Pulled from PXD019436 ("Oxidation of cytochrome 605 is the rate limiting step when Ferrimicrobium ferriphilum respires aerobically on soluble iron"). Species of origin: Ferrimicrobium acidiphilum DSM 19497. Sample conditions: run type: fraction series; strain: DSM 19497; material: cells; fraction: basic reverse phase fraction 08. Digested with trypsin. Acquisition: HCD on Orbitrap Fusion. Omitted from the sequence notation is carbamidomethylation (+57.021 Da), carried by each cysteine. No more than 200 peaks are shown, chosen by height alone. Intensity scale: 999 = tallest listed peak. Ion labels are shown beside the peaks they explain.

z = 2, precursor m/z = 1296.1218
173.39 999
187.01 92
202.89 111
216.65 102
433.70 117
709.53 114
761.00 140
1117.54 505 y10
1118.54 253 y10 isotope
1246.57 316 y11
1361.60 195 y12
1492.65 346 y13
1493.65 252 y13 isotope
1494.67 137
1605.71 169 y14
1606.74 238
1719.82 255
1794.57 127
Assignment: AFVTEPDILLMDEPMGALDEQTR
ID confidence: 60%